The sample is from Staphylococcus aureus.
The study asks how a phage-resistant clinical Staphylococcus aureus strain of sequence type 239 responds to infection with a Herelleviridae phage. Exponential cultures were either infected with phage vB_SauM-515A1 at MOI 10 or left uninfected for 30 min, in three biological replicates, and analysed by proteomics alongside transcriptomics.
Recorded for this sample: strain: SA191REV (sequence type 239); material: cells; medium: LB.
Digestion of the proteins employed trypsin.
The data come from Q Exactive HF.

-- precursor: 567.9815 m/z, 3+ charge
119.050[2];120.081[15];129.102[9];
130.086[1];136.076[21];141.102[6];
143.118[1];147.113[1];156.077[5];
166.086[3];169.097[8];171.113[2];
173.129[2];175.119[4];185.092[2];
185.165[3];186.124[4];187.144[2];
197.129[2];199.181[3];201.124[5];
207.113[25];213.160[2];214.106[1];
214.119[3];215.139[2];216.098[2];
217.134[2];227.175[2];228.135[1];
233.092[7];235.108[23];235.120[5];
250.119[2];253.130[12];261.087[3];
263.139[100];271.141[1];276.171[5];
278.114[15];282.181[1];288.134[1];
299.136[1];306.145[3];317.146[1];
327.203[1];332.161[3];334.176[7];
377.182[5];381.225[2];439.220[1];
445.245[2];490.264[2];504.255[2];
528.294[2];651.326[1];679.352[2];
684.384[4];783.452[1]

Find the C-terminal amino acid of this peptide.
Residue: histidine (H).

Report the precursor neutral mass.
1700.923 Da, where the mass equals 3 times (m/z − 1.00728).

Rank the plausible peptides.
YNVIITTNVGVFKPH
Assignment confidence: very high
Next best: -

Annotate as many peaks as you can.
120.081 [Imm-F] | 136.076 [Imm-Y] | 156.077 [y1] | 235.120 [y2-H2O] | 250.119 [a2] | 253.130 [y2] | 261.087 [b2-NH3] | 271.141 [internal NVG] | 278.114 [b2] | 299.136 [internal TTN-H2O] | 317.146 [internal TTN] | 327.203 [internal NVI] | 377.182 [b3] | 381.225 [y3] | 490.264 [b4] | 528.294 [y4] | 684.384 [y6] | 783.452 [y7]

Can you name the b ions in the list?
b2, b3 and b4.

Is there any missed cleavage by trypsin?
No missed sites.

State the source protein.
Cell-wall-anchored protein SasD (LPXAG motif) (SAMEA4552975_01639, A0AAN2D6I9), residues 96 to 110; the same sequence is also encoded elsewhere (other genes: 7).